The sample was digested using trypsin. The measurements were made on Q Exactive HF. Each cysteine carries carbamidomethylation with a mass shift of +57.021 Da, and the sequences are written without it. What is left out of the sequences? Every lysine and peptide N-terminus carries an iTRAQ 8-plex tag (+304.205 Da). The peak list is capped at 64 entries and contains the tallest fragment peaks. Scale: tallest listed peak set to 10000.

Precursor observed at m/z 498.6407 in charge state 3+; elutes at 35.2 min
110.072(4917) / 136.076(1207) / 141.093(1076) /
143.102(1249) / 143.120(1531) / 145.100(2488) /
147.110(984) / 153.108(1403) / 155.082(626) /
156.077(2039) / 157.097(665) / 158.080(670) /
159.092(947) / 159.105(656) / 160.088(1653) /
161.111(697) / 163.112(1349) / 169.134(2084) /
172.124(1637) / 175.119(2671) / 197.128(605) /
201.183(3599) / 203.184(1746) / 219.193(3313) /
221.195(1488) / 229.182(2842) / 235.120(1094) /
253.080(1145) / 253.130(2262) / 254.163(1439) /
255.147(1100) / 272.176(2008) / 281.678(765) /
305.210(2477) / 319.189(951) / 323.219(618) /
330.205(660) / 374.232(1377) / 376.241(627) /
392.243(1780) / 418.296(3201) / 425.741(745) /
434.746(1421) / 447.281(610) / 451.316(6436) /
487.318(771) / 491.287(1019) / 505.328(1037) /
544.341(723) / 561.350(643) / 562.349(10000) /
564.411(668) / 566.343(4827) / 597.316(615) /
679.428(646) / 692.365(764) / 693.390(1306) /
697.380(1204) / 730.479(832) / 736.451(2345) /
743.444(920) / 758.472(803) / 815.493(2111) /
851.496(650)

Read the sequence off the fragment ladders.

The neutral mass of the precursor (m/z 498.6407, 3+) is 1492.900 Da.

y-ion ladder, read starting at the C-terminus, from H2O plus a proton (19.018):
y1 451.316: +432.298 = K(+304.21)
y2 566.343: +115.027 = D
y3 679.428: +113.085 = L/I
y4 736.451: +57.023 = G
Between the last y ion and the whole peptide (MH+): 757.46 = an unresolved gap

b ladder from the N-terminus, baseline proton = 1.007:
b1 392.243: +391.236 = S with the terminal +304.21
b2 505.328: +113.085 = L/I
b3 562.349: +57.021 = G
b5 758.472: +196.123 = a gap consistent with P + V
b6 815.493: +57.021 = G
(MH+ - H2O) less the final b ion: 660.40 = an unresolved gap

That gives SLG<196.123>GLDK; these steps do not settle the rest. Mass does not tell L from I, so L stands for either.

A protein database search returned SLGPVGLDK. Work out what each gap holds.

196.123 Da is PV, whose residues add up to 196.121.
The whole peptide comes to 1492.907 Da, against 1492.900 measured.

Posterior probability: 99%
Fragment annotation: {"562.349": "b3", "451.316": "y1", "566.343": "y2", "305.210": "cleaved tag", "736.451": "y4", "815.493": "b6", "392.243": "b1", "505.328": "b2", "730.479": "a5", "758.472": "b5", "487.318": "b2-H2O", "544.341": "b3-H2O", "679.428": "y3"}